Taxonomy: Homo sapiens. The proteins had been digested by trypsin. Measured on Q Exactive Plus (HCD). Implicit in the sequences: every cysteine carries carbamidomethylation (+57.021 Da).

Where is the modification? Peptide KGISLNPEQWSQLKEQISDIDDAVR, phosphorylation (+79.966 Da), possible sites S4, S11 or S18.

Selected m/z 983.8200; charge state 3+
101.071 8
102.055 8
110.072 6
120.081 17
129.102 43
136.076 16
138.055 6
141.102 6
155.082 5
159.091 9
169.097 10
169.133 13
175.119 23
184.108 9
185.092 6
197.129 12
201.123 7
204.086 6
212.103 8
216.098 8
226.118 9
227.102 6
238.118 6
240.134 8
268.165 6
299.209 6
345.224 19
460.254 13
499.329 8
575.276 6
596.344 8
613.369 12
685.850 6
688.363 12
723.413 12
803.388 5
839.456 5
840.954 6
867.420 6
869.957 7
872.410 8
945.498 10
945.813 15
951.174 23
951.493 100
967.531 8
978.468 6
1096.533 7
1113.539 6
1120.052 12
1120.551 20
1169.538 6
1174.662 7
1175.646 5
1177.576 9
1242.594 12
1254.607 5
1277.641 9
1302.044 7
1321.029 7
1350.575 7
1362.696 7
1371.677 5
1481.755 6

The fragment evidence, b15²⁺ at 869.957 and b13 at 1481.755, agrees with S18 but not with S11. S18 accounts for b5 at 499.329, b6 at 613.369 and b9 at 967.531, which S4 cannot do. Result: site S18, KGISLNPEQWSQLKEQIS[Phospho]DIDDAVR.

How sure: high
Labelled peaks:
101.071 → imm(Q)
102.055 → imm(E)
141.102 → b3-H2O²⁺
159.091 → imm(W)
169.097 → b2-NH3
175.119 → y1
299.209 → b3
345.224 → y3
460.254 → y4
499.329 → b5
575.276 → y5
596.344 → b6-NH3
613.369 → b6
685.850 → y12-H3PO4²⁺
688.363 → y6
803.388 → y7
839.456 → b8
869.957 → b15²⁺
872.410 → y8-H3PO4
951.174 → parent-H3PO4³⁺
967.531 → b9
1113.539 → y10-H3PO4
1120.052 → y19-H3PO4²⁺
1120.551 → y19-H3PO4²⁺ 13C
1242.594 → y11-H3PO4
1481.755 → b13